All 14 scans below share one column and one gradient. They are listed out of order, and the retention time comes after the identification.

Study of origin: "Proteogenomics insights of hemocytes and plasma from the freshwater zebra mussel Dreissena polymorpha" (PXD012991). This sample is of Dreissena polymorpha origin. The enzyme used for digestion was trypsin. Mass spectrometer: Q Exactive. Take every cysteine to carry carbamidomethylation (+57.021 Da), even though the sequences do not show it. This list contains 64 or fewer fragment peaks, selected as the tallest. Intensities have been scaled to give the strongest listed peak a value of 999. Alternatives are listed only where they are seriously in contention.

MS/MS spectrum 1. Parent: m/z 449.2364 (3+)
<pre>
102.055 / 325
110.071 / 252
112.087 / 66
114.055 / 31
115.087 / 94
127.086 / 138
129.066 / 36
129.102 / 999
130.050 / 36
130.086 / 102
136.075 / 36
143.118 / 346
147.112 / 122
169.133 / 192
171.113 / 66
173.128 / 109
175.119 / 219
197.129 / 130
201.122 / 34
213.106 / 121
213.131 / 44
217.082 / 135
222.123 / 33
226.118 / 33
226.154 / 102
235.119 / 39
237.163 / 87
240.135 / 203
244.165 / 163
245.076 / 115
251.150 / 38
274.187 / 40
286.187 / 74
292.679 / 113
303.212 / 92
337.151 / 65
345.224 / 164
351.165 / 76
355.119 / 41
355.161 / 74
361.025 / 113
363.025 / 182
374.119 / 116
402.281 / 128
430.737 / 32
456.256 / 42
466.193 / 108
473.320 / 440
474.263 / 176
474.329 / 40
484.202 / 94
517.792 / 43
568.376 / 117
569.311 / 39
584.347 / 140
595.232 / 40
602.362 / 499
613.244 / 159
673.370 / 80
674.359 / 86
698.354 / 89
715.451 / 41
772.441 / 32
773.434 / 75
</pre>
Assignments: y1 +K at 147.112; y2 +R at 303.212; y3 +V at 402.281; y4 +A at 473.320; y4++ at 237.163; y5 +E at 602.362; y6 +I at 715.451; y1-H2O at 129.102; y1-NH3 at 130.086; y2-NH3 at 286.187; y5-H2O at 584.347; y5-H2O++ at 292.679; b2-H2O at 240.135; b3-H2O at 355.161; b4-H2O at 484.202; b5-H2O at 613.244; a1 at 102.055; internal-DEE at 374.119; internal-EAVR at 456.256; Imm-R-NH3 at 112.087
Top candidate: EKDEEIEAVRK
Conf.: secure, 99%
Could also be: none found
Eluted at 17.1 min

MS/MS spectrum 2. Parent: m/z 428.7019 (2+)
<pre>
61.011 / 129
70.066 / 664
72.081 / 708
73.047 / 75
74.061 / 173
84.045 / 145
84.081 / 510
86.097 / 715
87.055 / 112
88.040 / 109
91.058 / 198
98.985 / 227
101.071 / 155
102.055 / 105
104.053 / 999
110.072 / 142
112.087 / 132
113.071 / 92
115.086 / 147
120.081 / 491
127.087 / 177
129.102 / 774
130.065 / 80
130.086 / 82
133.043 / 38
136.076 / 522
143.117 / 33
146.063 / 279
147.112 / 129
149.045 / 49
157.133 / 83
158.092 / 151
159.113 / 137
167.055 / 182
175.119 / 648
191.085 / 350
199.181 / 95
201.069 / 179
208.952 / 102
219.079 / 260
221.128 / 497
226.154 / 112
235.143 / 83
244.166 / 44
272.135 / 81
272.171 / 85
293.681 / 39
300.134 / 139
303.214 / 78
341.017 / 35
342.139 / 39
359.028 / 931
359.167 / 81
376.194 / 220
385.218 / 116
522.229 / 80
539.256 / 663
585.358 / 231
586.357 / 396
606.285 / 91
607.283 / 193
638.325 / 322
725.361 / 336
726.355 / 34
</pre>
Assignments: y1 +R at 175.119; y3 +SN at 376.194; y4 +Y at 539.256; y5 +V at 638.325; y6 +S at 725.361; b2 +MS at 219.079; y1-NH3 at 158.092; y2-NH3 at 272.135; y3-NH3 at 359.167; y4-NH3 at 522.229; b2-H2O at 201.069; b3-H2O at 300.134; a2 at 191.085; Imm-V at 72.081; Imm-N at 87.055; Imm-M at 104.053; Imm-R-NH3 at 112.087; Imm-Y at 136.076
Top candidate: MSVYSNR
Conf.: secure, 99%
Could also be: none found
Eluted at 23.4 min

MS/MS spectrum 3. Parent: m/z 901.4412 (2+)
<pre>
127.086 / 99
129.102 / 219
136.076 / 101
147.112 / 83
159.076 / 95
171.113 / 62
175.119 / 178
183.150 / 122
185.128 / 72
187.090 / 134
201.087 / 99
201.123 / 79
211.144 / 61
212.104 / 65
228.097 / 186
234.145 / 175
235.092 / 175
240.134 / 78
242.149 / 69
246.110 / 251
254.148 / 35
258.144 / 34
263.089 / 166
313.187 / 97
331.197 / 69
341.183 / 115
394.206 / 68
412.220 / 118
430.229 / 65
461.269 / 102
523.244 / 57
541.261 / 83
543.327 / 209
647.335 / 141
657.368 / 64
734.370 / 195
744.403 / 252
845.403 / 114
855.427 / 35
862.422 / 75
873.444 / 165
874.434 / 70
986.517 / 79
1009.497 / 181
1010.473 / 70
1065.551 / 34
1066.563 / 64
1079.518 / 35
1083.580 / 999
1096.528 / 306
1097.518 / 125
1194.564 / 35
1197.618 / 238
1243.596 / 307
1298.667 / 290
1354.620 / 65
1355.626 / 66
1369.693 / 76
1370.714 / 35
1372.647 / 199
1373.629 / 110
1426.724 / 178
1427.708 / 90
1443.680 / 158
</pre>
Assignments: y1 +K at 147.112; y2 +S at 234.145; y4 +NI at 461.269; y6 +GE at 647.335; y7 +S at 734.370; y8 +Q at 862.422; y9 +F at 1009.497; y10 +S at 1096.528; y11 +F at 1243.596; y12 +E at 1372.647; y13 +A at 1443.680; b2 +TG at 159.076; b3 +S at 246.110; b5 +LA at 430.229; y1-H2O at 129.102; y8-NH3 at 845.403; y10-NH3 at 1079.518; y12-H2O at 1354.620; y12-NH3 at 1355.626; b3-H2O at 228.097; b4-H2O at 341.183; b5-H2O at 412.220; b6-H2O at 541.261; b12-H2O at 1194.564; internal-GSL-H2O at 240.134; internal-GSL at 258.144
Top candidate: TGSLAEFSFQSGENISK
Conf.: probable, 90%
Could also be: none found
Another precursor seems to contribute: MMLGATNPLESNPGTIR (2+), giving y1 at 175.119; b2 at 263.089; y5 at 543.327; y6 at 657.368; y7 at 744.403; y8 at 873.444; y10 at 1083.580; y11 at 1197.618; y12 at 1298.667; y14 at 1426.724
Eluted at 66.0 min

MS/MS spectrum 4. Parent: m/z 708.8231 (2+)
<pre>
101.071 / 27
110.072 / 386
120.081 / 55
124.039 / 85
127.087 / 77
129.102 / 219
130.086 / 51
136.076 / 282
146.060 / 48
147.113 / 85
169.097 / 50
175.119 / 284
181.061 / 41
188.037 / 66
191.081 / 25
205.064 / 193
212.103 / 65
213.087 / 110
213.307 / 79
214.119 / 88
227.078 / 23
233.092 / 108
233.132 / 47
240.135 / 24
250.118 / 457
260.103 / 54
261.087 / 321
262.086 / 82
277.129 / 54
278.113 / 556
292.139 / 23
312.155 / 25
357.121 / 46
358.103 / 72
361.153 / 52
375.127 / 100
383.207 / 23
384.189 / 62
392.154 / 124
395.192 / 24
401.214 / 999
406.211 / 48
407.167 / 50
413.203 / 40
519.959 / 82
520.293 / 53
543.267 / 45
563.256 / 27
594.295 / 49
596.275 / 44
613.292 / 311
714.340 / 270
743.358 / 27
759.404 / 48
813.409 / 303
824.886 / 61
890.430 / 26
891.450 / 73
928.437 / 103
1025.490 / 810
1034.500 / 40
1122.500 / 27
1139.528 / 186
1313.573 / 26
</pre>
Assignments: y1 +R at 175.119; y3 +PE at 401.214; y5 +PD at 613.292; y6 +T at 714.340; y7 +V at 813.409; y8 +D at 928.437; y9 +P at 1025.490; y10 +N at 1139.528; b2 +NY at 278.113; b3 +N at 392.154; y3-H2O at 383.207; y3-NH3 at 384.189; y10-NH3 at 1122.500; b2-H2O at 260.103; b2-NH3 at 261.087; b3-NH3 at 375.127; a2 at 250.118; internal-NP at 212.103; internal-PD at 213.087; internal-PDV at 312.155; internal-PDVT at 413.203; Imm-Y at 136.076
Top candidate: NYNPDVTPDPER
Conf.: secure, 99%
Could also be: none found
Eluted at 36.2 min

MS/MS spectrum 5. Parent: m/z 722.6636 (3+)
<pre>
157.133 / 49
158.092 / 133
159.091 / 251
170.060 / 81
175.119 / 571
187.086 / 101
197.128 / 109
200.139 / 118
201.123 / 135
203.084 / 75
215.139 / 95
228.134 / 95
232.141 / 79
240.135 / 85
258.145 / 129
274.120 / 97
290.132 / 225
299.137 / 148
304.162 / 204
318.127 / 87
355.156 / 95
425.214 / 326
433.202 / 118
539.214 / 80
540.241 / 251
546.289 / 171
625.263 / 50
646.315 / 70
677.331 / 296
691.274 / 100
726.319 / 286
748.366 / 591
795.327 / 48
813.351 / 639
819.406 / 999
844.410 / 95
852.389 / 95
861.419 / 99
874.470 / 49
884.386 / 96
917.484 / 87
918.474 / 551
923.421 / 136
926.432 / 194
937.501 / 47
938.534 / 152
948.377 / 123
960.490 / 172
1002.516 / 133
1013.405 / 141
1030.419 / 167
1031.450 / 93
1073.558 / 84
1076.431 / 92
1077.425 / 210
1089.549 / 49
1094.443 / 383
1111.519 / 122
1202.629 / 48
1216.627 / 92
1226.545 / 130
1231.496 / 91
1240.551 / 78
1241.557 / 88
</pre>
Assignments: y1 +R at 175.119; y3 +SY at 425.214; y4 +D at 540.241; y5 +W at 726.319; y6 +S at 813.351; y7 +L at 926.432; y10 +GGA at 1111.519; y11 +D at 1226.545; b2 +MW at 318.127; b11 at 1240.551; y1-NH3 at 158.092; a2 at 290.132; Imm-W at 159.091; b11 13C at 1241.557
Top candidate: MWKDHELDGGALSWDSYR
Conf.: secure, 98%
Could also be: none found
Eluted at 60.6 min

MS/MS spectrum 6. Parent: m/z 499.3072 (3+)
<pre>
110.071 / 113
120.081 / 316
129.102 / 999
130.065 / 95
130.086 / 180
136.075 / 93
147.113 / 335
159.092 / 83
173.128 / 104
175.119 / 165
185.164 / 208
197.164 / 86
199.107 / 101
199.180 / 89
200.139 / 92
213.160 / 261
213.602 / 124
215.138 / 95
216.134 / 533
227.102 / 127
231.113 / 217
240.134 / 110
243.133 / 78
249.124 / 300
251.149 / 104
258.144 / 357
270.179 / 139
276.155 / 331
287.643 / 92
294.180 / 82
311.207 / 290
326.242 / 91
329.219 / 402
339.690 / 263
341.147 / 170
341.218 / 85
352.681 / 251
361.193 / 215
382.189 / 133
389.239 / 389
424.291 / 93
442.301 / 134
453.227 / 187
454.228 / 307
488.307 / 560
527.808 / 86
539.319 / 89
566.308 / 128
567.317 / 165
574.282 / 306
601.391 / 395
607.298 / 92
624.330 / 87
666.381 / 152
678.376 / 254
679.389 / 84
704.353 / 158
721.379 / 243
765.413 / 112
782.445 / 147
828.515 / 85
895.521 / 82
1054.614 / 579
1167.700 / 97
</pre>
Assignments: y1 +K at 147.113; y2 +E at 276.155; y3 +L at 389.239; y4 +V at 488.307; y5 +I at 601.391; y7 +NL at 828.515; y9 +PE at 1054.614; y9++ at 527.808; y10 +L at 1167.700; b3 +ISK at 329.219; b4 +L at 442.301; b5++ +P at 270.179; b7 +EN at 782.445; b8 +L at 895.521; y1-H2O at 129.102; y1-NH3 at 130.086; y2-H2O at 258.144; b3-H2O at 311.207; b4-H2O at 424.291; b7-NH3 at 765.413; a2 at 173.128; internal-LIV at 326.242; internal-PEN at 341.147; internal-NLI at 341.218; internal-LPEN at 454.228; internal-PENLIV at 666.381
Top candidate: ISKLPENLIVLEK
Conf.: secure, 99%
Could also be: none found
Eluted at 60.3 min

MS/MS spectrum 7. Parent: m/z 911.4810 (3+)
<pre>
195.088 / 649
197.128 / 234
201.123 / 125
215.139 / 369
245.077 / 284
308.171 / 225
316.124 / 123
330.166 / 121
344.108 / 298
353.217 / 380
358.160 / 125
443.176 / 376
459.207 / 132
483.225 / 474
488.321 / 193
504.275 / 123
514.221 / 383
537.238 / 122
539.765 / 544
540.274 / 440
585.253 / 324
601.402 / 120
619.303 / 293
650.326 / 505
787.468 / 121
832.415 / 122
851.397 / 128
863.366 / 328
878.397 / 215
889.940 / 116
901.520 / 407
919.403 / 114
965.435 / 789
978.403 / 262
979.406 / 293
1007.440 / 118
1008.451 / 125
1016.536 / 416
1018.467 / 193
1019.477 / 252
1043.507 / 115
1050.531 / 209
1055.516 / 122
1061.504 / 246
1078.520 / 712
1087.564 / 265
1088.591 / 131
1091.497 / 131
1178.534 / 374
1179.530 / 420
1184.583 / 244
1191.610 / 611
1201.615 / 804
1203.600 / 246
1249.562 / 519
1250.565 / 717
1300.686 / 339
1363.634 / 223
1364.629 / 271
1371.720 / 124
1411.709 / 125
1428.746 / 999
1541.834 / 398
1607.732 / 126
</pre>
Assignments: y4 at 488.321; y5 +I at 601.402; y7 +GE at 787.468; y8 +N at 901.520; y9 +D at 1016.536; y10 +A at 1087.564; y11 +N at 1201.615; y12 +V at 1300.686; y13 +A at 1371.720; y14 +G at 1428.746; y15 +I at 1541.834; b2 +GH at 195.088; b3 +L at 308.171; b5 +DN at 537.238; b6 +I at 650.326; b8 +SN at 851.397; b9 +N at 965.435; b9++ at 483.225; b10 +L at 1078.520; b10++ at 539.765; b11 +L at 1191.610; y11-NH3 at 1184.583; y14-NH3 at 1411.709; b10-NH3 at 1061.504; a10 at 1050.531; internal-IS at 201.123; internal-SNN at 316.124
Top candidate: GHLDNISNNLLIGAVNADNGEINKVK
Conf.: secure, 99%
Could also be: none found
Eluted at 64.0 min

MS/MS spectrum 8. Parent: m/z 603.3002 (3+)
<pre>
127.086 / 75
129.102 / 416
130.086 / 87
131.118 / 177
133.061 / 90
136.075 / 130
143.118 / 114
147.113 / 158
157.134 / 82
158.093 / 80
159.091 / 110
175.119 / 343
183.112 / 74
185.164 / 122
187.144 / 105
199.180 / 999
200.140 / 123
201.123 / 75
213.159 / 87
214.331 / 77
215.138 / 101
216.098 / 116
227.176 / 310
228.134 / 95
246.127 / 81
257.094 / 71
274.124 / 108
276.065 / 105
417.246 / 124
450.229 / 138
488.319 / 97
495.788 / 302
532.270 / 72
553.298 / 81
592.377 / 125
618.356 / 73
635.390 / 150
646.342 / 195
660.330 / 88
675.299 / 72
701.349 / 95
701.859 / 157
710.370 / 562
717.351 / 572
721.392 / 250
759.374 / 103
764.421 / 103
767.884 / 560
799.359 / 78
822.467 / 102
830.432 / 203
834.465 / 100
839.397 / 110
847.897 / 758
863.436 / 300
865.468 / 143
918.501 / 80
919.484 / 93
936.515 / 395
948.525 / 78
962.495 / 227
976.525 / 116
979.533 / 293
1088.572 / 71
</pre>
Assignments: y1 +R at 175.119; y4 +TSS at 450.229; y7 +GTL at 721.392; y8 +L at 834.465; y9++ +R at 495.788; y10++ +D at 553.298; y11++ +W at 646.342; y12++ +Q at 710.370; y13++ +D at 767.884; y14++ +C at 847.897; b2 +IC at 274.124; y1-NH3 at 158.093; y10-NH3 at 1088.572; y12-NH3++ at 701.859; y13-NH3++ at 759.374; a2 at 246.127; Imm-W at 159.091
Top candidate: ICDQWDRLGTLTSSR
Conf.: probable, 90%
Could also be: none found
Eluted at 57.5 min

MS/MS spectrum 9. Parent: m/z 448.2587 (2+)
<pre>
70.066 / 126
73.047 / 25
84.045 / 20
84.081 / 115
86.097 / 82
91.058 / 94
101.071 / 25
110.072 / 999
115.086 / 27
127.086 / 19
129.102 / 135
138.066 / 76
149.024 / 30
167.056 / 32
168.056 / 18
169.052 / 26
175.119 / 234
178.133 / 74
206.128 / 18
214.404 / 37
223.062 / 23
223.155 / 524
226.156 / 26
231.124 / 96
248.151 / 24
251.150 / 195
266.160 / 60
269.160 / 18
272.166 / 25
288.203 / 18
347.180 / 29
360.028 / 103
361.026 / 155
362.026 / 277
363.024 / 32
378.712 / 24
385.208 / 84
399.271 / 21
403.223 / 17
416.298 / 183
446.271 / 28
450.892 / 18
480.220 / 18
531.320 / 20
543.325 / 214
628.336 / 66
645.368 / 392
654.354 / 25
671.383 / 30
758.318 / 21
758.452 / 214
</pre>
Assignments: y1 +R at 175.119; y2 +L at 288.203; y3 +K at 416.298; y4 +D at 531.320; y5 +N at 645.368; y6 +I at 758.452; b2 +HI at 251.150; b4 +ND at 480.220; y3-NH3 at 399.271; y5-NH3 at 628.336; b3-H2O at 347.180; a2 at 223.155; Imm-K-NH3 at 84.081; Imm-L/I at 86.097; Imm-H at 110.072
Top candidate: HINDKLR
Conf.: secure, 99%
Could also be: none found
Eluted at 11.4 min

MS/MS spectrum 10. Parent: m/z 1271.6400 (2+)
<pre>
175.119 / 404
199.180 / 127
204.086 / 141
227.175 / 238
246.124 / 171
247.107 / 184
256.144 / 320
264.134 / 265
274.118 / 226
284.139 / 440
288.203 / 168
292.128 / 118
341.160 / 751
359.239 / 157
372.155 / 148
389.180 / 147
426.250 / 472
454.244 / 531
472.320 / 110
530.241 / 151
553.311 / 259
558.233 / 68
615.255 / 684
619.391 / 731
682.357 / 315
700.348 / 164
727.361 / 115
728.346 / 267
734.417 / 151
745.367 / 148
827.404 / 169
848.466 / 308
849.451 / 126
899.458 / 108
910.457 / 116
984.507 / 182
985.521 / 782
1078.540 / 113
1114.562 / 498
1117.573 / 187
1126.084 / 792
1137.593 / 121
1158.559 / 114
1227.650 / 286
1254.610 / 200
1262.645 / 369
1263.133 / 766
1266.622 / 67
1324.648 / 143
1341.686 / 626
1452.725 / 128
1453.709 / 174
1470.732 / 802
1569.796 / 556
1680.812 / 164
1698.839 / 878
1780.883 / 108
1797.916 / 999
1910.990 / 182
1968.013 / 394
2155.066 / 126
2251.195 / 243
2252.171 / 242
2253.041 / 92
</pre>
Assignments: y1 +R at 175.119; y2 +L at 288.203; y3 +A at 359.239; y4 +L at 472.320; y5 +F at 619.391; y6 +D at 734.417; y7 +N at 848.466; y8 +H at 985.521; y9 +E at 1114.562; y10 +L at 1227.650; y11 +N at 1341.686; y12 +E at 1470.732; y13 +V at 1569.796; y14 +E at 1698.839; y15 +V at 1797.916; y15++ at 899.458; y16 +I at 1910.990; y17 +G at 1968.013; y17++ at 984.507; y19++ +PW at 1126.084; b2 +QY at 292.128; b3 +P at 389.180; b6 +WGI at 745.367; y11-NH3 at 1324.648; y12-H2O at 1452.725; y12-NH3 at 1453.709; y14-H2O at 1680.812; y15-NH3 at 1780.883; y19-NH3++ at 1117.573; b2-H2O at 274.118; b3-NH3 at 372.155; b4-NH3 at 558.233; b5-NH3 at 615.255; b6-H2O at 727.361; b6-NH3 at 728.346; b7-NH3 at 827.404; a2 at 264.134; parent-H2O++ at 1262.645; parent-NH3++ at 1263.133; internal-PW-CO at 256.144; internal-PW at 284.139; internal-PWG at 341.160; internal-PWGI at 454.244; internal-PWGIV at 553.311; internal-PWGIVE at 682.357
Top candidate: QYPWGIVEVENLEHNDFLALR
Conf.: secure, 99%
Could also be: none found
Eluted at 83.1 min

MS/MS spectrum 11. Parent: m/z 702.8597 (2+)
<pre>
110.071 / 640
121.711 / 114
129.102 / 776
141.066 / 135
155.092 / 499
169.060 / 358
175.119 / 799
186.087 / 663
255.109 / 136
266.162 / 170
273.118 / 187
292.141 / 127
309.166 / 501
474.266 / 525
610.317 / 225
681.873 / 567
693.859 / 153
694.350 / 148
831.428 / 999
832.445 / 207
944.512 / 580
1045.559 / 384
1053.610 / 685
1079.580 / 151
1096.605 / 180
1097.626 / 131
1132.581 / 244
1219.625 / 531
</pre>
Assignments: y1 +R at 175.119; y4 +AVE at 474.266; y7 +KND at 831.428; y8 +I at 944.512; y9 +T at 1045.559; y10 +S at 1132.581; y11 +S at 1219.625; y11++ at 610.317; b2 +GQ at 186.087; b3 +S at 273.118; b2-NH3 at 169.060; b3-H2O at 255.109
Top candidate: GQSSTIKNDAVER
Conf.: secure, 99%
Could also be: none found
Eluted at 16.8 min

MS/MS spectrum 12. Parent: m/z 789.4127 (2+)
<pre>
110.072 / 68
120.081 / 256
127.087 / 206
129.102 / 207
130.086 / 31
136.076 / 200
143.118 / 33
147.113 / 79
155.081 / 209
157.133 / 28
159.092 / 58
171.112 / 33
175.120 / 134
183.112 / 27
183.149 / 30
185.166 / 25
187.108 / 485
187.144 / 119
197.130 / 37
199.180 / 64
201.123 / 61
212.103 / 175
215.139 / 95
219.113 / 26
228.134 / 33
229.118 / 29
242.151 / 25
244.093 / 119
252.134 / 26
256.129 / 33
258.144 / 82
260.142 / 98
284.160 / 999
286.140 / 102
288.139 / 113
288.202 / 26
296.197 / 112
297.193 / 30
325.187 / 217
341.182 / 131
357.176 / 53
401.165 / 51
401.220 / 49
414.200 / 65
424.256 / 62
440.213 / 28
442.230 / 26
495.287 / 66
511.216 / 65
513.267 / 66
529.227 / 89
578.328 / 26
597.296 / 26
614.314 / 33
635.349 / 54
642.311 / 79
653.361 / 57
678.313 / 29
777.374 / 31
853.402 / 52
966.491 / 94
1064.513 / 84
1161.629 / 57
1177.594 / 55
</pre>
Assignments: y2 +PA at 187.108; y3 +P at 284.160; y4 +G at 341.182; y5 +T at 442.230; y6 +A at 513.267; b3 +DGI at 286.140; b4 +Q at 414.200; b5 +D at 529.227; b6 +L at 642.311; b8 +PN at 853.402; b9 +I at 966.491; b5-H2O at 511.216; a3 at 258.144; a6 at 614.314; internal-GPP at 252.134; internal-TGP at 256.129; internal-LPN at 325.187; internal-IQD at 357.176; internal-PNIV at 424.256; internal-DLPN at 440.213
Top candidate: DGIQDLPNIVATGPPA
Conf.: secure, 99%
Could also be: none found
Eluted at 83.5 min

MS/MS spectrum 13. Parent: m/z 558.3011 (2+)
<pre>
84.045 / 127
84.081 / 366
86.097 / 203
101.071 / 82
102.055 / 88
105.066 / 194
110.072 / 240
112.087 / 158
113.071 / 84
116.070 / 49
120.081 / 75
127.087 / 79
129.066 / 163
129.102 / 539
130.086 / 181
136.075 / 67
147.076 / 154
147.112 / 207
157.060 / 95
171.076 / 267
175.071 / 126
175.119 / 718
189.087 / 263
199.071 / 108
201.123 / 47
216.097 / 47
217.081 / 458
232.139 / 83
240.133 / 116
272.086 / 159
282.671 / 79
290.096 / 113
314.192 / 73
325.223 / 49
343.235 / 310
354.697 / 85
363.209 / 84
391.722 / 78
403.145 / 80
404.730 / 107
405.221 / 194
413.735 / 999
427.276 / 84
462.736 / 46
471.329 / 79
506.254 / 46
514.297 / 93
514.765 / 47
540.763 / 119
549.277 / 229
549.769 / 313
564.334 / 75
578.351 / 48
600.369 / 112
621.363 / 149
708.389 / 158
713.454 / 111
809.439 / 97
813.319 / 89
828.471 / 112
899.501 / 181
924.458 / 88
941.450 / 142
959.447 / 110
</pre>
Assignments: y1 +K at 147.112; y3 +PV at 343.235; y4 +K at 471.329; y5 +E at 600.369; y6 +L at 713.454; b2 +TD at 217.081; b4 +AD at 403.145; y1-H2O at 129.102; y1-NH3 at 130.086; y3-H2O at 325.223; b2-H2O at 199.071; a2 at 189.087; Imm-E-H2O at 84.045; Imm-K-NH3 at 84.081; Imm-L/I at 86.097; Imm-E at 102.055
Top candidate: TDADLEKPVK
Conf.: secure, 99%
Could also be: none found
Eluted at 21.2 min

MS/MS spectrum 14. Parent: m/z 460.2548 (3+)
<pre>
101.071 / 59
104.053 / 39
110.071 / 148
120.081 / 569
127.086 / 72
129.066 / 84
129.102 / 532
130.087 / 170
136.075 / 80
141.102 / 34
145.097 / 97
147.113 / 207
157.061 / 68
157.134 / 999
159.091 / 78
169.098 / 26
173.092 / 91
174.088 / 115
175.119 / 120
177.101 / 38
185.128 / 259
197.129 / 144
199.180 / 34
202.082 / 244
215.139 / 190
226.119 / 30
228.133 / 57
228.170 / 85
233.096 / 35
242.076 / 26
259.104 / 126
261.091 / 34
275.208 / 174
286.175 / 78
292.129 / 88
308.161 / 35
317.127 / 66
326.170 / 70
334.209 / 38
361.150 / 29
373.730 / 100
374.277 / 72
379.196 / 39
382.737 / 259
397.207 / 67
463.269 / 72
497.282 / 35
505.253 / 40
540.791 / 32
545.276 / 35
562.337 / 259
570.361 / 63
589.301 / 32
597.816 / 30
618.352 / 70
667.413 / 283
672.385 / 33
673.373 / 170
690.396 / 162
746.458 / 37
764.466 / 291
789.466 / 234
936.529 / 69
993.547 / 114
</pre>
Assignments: y1 +K at 147.113; y2 +K at 275.208; y3 +V at 374.277; y5 +GM at 562.337; y6 +Q at 690.396; y7 +V at 789.466; y8 +F at 936.529; y9 +G at 993.547; y9++ at 497.282; y10++ +S at 540.791; y11++ +N at 597.816; b2 +AL at 185.128; y1-H2O at 129.102; y1-NH3 at 130.087; y6-NH3 at 673.373; y11-NH3++ at 589.301; a2 at 157.134; internal-NS-CO at 174.088; internal-NS at 202.082; internal-LN at 228.133; internal-VK at 228.170; internal-NSG at 259.104; internal-SGF at 292.129; internal-QGM at 317.127; Imm-Q at 101.071; Imm-M at 104.053; Imm-F at 120.081
Top candidate: ALNSGFVQGMVKK
Conf.: secure, 99%
Could also be: none found
Eluted at 44.0 min